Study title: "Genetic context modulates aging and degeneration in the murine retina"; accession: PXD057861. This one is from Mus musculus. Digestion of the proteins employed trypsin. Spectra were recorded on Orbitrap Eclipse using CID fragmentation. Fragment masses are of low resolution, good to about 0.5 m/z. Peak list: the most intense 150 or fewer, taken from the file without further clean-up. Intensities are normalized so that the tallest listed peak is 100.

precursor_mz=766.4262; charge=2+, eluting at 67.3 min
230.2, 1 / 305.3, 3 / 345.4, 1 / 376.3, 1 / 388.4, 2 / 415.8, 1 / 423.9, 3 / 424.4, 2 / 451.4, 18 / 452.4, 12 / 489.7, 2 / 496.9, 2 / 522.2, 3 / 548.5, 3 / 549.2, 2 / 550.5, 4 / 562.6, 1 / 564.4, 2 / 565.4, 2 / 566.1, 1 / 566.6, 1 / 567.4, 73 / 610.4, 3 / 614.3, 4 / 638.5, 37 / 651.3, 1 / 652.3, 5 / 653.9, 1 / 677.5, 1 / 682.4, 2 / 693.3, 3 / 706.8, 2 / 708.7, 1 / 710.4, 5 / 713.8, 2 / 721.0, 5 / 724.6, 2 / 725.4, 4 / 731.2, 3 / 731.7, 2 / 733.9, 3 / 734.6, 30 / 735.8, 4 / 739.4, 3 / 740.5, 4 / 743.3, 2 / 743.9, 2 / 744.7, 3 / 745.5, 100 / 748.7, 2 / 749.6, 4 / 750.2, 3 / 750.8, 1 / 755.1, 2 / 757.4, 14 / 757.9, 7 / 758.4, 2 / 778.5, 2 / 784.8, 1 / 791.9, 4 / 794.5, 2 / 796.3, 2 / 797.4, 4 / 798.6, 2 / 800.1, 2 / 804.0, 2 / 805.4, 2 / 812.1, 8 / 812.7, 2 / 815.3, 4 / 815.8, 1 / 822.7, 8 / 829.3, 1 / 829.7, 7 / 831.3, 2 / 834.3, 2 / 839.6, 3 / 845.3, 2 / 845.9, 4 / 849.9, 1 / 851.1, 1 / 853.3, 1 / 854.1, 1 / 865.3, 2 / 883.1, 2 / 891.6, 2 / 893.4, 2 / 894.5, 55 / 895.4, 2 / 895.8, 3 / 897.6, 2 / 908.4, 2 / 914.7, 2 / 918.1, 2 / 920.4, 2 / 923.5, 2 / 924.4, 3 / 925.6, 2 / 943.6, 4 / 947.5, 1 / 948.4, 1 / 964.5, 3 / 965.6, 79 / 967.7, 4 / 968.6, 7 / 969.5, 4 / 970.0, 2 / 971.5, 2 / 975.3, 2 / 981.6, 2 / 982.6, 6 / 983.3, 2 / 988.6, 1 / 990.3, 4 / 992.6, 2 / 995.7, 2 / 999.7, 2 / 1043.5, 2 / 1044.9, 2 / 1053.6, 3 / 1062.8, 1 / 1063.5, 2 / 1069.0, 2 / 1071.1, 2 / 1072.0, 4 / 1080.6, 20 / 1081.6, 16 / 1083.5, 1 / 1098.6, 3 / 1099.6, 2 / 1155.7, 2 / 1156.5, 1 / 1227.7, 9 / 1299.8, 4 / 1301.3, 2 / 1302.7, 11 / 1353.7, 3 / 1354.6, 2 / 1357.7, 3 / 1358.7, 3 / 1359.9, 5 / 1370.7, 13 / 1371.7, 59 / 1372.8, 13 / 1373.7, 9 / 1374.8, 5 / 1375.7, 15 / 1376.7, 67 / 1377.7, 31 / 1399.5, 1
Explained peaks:
  451.4 y1
  452.4 b1
  550.5 y2
  567.4 b2
  610.4 a3
  638.5 b3
  710.4 y3
  757.4 p-H2O++
  822.7 b5
  894.5 y5
  895.4 y5 13C
  964.5 b6-H2O
  965.6 y6
  982.6 b6
  1080.6 y7
  1081.6 b7
Candidate: (tmtpro)-FDAPSC(cam)VK(tmtpro)
Posterior probability: 99%
Molecular formula: C56[13C]14H112N12[15N]4O19S
Precursor error: +1.1 ppm
Bond coverage: 6 of 7
Protein: Synaptophysin (Syp, Q62277)
Protein's organism: Mus musculus
Neutral mass: 1530.838 Da
Termini: one end was not made by the enzyme
Order taken from the database: P4-S5